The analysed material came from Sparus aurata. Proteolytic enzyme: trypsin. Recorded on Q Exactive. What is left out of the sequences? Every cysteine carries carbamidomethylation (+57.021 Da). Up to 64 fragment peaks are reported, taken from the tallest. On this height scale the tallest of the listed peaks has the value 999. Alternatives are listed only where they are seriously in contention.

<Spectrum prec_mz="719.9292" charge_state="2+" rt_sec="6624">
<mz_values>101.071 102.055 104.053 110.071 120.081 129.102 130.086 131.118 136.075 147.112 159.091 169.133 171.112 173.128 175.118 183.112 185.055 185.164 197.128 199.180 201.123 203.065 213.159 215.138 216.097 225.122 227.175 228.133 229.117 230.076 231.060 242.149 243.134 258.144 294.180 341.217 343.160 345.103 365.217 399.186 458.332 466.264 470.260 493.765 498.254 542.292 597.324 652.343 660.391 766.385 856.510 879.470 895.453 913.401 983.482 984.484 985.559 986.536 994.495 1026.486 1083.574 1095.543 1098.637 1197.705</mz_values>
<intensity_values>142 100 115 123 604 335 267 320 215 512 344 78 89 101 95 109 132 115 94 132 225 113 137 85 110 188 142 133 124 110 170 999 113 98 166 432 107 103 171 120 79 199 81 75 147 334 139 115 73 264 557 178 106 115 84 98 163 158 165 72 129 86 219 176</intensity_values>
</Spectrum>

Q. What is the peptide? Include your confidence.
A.
#1 LQVLEPVSDVVIK [99%]

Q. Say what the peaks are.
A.
- y1, 147.112
- y4, 458.332
- y6, 660.391
- y8, 856.510
- y9, 985.559
- y10, 1098.637
- y11, 1197.705
- b2, 242.149
- b3, 341.217
- y1-H2O, 129.102
- y1-NH3, 130.086
- b2-NH3, 225.122
- PVSD internal, 399.186
- QVLE internal, 470.260
- PVSDV internal, 498.254
- PVSDVV internal, 597.324
- imm. Q, 101.071
- imm. E, 102.055

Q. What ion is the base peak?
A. m/z 242.149 represents b2, namely the first 2 residues (LQ), charge 1+.